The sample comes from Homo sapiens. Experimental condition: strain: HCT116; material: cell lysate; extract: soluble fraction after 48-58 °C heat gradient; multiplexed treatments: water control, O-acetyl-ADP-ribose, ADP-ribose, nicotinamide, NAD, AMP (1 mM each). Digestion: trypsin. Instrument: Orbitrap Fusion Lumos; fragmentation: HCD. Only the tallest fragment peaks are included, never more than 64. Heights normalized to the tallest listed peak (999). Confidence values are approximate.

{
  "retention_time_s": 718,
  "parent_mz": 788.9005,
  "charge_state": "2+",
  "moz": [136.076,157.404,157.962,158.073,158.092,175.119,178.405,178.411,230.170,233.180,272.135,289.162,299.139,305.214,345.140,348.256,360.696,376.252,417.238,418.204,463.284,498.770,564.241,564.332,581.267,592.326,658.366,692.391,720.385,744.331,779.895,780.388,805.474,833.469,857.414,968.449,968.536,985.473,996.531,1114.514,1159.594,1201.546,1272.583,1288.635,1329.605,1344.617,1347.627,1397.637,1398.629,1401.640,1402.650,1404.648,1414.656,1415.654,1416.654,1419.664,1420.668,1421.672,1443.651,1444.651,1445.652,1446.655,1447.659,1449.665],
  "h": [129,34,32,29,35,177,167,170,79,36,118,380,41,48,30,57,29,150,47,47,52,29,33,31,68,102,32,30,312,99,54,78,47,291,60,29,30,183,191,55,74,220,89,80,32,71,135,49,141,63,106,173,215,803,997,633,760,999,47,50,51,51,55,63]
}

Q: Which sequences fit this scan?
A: (tmtpro)-ASEQIYYENR (99%)

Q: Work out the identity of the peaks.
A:
* 136.076 = Y immonium
* 158.092 = y1-NH3
* 175.119 = y1
* 272.135 = y2-NH3
* 289.162 = y2
* 305.214 = whole tag
* 345.140 = internal-SEQ
* 348.256 = a1
* 376.252 = b1
* 418.204 = y3
* 463.284 = b2
* 564.241 = y4-NH3
* 564.332 = a3
* 581.267 = y4
* 592.326 = b3
* 692.391 = a4
* 720.385 = b4
* 744.331 = y5
* 779.895 = precursor-H2O 2+
* 780.388 = precursor-NH3 2+
* 805.474 = a5
* 833.469 = b5
* 857.414 = y6
* 968.449 = y7-NH3
* 968.536 = a6
* 985.473 = y7
* 996.531 = b6
* 1114.514 = y8
* 1159.594 = b7
* 1201.546 = y9
* 1288.635 = b8